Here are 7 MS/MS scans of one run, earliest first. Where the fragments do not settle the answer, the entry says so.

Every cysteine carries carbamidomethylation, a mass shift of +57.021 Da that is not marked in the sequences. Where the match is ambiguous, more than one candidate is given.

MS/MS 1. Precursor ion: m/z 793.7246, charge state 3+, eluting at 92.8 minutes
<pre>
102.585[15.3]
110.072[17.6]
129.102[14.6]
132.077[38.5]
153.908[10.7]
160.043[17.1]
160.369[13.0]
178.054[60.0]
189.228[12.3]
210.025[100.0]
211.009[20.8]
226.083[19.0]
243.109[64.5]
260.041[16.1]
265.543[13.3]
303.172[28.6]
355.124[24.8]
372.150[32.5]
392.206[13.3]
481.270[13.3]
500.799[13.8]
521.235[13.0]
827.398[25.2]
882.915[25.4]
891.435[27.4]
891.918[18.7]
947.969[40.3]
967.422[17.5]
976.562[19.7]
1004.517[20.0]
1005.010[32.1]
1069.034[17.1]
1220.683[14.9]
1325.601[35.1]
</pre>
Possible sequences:
1. NQELLQSQLTEKDSMIENMK | good, 90%
Ion assignments: 521.235 y4; 967.422 y8; 1325.601 y11; 827.398 y14(2+); 891.435 y15(2+); 947.969 y16(2+); 1004.517 y17(2+); 1069.034 y18(2+); 243.109 b2; 372.150 b3; 129.102 y1-H2O; 882.915 y15-NH3(2+); 226.083 b2-NH3; 355.124 b3-NH3; 1005.010 y17(2+) isotope

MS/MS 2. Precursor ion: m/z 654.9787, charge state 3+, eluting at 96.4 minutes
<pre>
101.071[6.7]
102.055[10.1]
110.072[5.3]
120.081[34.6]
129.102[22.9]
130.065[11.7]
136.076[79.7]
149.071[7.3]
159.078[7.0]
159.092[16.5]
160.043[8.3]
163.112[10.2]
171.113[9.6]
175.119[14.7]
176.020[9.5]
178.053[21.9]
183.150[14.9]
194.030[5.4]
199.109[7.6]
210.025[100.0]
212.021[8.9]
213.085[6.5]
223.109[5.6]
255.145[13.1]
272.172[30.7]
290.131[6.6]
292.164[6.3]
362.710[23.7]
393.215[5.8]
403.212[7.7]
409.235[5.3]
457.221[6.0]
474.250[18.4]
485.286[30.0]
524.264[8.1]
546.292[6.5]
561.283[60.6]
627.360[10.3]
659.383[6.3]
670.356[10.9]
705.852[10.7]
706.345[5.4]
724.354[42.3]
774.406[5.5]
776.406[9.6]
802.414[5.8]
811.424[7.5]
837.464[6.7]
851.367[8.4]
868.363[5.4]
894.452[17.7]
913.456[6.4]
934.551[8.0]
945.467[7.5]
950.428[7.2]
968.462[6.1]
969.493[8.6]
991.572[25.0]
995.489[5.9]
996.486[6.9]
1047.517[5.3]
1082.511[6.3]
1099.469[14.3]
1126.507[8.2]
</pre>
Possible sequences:
1. YKTPDFESTGLYSAMPR | firm, 99%
Ion assignments: 175.119 y1; 272.172 y2; 403.212 y3; 474.250 y4; 561.283 y5; 894.452 y8; 292.164 b2; 393.215 b3; 1126.507 b10; 255.145 y2-NH3; 457.221 y4-NH3; 950.428 b8-H2O; 159.078 int TG; 171.113 int GL; 199.109 int TP; 102.055 immonium E; 120.081 immonium F; 136.076 immonium Y

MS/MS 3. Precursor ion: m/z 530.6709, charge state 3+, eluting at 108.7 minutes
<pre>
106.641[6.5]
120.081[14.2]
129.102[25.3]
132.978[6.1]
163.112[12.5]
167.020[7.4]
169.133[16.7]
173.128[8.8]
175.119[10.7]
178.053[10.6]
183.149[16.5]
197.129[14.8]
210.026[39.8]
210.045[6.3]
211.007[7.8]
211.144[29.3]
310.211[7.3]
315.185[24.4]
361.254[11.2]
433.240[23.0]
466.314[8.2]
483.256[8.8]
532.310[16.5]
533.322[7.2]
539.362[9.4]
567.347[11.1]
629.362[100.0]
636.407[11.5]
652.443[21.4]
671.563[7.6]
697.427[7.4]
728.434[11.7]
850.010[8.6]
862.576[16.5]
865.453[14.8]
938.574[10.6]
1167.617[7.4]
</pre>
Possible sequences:
1. LKLPSIPLVPVSAQK | good, 90%
Ion assignments: 433.240 y4; 532.310 y5; 629.362 y6; 315.185 y6(2+); 728.434 y7; 938.574 y9; 539.362 b5; 652.443 b6; 862.576 b8; 129.102 y1-H2O; 169.133 b3-H2O(2+); 183.149 int LP-CO; 197.129 int VP; 211.144 int LP; 310.211 int PLV; 483.256 int PVSAQ

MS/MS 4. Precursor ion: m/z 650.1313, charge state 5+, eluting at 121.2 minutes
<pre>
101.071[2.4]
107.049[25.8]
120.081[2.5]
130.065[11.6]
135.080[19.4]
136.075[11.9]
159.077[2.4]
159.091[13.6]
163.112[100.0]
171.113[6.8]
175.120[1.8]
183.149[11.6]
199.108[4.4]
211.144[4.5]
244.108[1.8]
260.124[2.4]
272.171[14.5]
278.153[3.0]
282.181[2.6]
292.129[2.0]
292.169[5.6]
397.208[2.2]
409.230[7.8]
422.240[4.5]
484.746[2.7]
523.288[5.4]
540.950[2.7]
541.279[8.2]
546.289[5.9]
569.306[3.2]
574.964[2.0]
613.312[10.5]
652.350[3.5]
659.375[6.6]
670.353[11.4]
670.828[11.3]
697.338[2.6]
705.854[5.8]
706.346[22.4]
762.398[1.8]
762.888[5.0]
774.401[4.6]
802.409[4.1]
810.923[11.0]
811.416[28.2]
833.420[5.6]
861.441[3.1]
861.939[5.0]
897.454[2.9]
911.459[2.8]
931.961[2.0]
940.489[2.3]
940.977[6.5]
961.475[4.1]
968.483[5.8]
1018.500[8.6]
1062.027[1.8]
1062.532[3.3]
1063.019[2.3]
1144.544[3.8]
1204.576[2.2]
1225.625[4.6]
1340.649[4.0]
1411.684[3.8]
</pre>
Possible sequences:
1. NNKEPIIEDILNLESSPTASGSSVSPGLYSK | tentative, 40%
Ion assignments: 397.208 y3; 199.108 y3(2+); 541.279 y11(2+); 1340.649 y14; 670.828 y14(2+); 762.888 y16(2+); 861.939 b15(2+); 136.075 immonium Y

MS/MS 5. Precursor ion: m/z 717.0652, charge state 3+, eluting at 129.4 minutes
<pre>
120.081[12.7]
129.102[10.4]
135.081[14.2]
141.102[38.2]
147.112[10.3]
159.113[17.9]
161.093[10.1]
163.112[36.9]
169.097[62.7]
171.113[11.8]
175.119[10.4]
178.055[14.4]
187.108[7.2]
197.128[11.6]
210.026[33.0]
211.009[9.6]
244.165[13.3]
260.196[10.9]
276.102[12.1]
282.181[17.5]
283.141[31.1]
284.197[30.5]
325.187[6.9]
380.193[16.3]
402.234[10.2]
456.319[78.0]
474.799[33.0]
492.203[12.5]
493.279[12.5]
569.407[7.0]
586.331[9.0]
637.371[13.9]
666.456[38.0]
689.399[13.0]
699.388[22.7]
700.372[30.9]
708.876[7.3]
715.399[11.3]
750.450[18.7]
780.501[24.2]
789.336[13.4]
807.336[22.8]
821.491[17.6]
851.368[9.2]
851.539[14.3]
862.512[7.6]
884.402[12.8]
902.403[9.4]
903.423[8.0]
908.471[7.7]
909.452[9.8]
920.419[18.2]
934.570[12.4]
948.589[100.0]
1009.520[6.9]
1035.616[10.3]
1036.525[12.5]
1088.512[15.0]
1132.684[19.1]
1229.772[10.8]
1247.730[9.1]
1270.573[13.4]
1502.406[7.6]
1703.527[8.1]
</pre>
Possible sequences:
1. TSSTDLSDIPALPANPIPVIK | firm, 99%
Ion assignments: 147.112 y1; 260.196 y2; 456.319 y4; 569.407 y5; 666.456 y6; 780.501 y7; 851.539 y8; 948.589 y9; 474.799 y9(2+); 1229.772 y12; 492.203 b5; 807.336 b8; 920.419 b9; 1088.512 b11; 129.102 y1-H2O; 789.336 b8-H2O; 902.403 b9-H2O; 161.093 a2; 282.181 int IPA; 283.141 int PAN; 325.187 int NPI; 380.193 int PANP; 493.279 int PANPI

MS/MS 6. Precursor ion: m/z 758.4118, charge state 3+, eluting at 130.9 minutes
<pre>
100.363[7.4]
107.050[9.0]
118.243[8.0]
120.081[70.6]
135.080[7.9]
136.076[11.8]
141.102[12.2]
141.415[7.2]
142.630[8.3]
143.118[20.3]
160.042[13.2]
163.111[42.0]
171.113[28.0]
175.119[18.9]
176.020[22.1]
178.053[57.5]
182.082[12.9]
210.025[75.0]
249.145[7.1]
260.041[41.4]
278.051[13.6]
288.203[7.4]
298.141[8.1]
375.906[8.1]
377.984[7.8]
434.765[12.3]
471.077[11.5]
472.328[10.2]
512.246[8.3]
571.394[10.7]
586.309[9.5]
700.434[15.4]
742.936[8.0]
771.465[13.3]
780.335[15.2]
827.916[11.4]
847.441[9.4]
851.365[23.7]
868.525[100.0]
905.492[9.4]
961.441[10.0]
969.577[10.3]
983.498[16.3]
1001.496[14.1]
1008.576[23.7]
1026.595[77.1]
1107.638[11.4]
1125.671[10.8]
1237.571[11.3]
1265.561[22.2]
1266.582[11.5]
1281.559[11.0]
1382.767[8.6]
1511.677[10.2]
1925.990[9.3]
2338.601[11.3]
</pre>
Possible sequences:
1. AVIGMTAGATGAFVGTPAEVALIR | firm, 99%
Ion assignments: 175.119 y1; 288.203 y2; 472.328 y4; 571.394 y5; 700.434 y6; 771.465 y7; 868.525 y8; 434.765 y8(2+); 969.577 y9; 1026.595 y10; 1125.671 y11; 171.113 b2; 1001.496 b12; 1008.576 y10-H2O; 1107.638 y11-H2O; 1382.767 y14-H2O; 983.498 b12-H2O; 143.118 a2; 298.141 int PAE; 120.081 immonium F

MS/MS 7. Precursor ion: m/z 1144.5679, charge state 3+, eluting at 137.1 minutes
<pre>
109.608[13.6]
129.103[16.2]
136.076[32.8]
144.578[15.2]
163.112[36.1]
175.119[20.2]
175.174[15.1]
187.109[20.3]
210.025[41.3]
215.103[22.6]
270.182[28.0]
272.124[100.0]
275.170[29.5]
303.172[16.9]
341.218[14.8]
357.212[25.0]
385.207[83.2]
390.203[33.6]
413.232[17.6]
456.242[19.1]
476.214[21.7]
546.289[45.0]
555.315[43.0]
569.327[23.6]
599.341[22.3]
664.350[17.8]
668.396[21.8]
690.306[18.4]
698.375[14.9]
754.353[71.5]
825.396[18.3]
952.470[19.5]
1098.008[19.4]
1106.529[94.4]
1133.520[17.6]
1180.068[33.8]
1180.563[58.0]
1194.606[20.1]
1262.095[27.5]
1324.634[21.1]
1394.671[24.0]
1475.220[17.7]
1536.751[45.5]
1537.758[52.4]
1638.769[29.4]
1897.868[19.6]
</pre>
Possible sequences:
1. DVGIVALEIYFPSQYVDQAELEKYDGVDAGK | good, 90%
Ion assignments: 275.170 y3; 390.203 y4; 546.289 y6; 952.470 y9; 1194.606 y11; 1394.671 y13; 1106.529 y20(2+); 1180.068 y21(2+); 215.103 b2; 272.124 b3; 385.207 b4; 555.315 b6; 668.396 b7; 129.103 y1-H2O; 1098.008 y20-NH3(2+); 187.109 a2; 357.212 a4; 270.182 int VGI; 341.218 int GIVA; 476.214 int PSQY; 690.306 int PSQYVD; 136.076 immonium Y; 1180.563 y21(2+) isotope

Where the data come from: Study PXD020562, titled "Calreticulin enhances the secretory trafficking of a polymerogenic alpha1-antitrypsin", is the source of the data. Organism: Homo sapiens. The study asks how the ER chaperone calreticulin (CRT), compared with calnexin (CNX), affects the folding, interactions and secretory trafficking of the polymer-forming alpha1-antitrypsin Z mutant (ATZ). eYFP-ATZ was transfected into Huh7.5 hepatoma cells that were CRT knockout, CNX knockout or matched control-vector wild type, and its interactome was isolated with GFP-Trap beads and analysed by label-free MS. There were three independent experiments for each knockout with its own wild type. Recorded for this sample: strain: Huh7.5; material: hepatoma cells; treatment: transfected with eYFP-ATZ; extract: GFP-Trap pull-down of eYFP-ATZ. Proteins were digested with trypsin. Fragmentation type: HCD.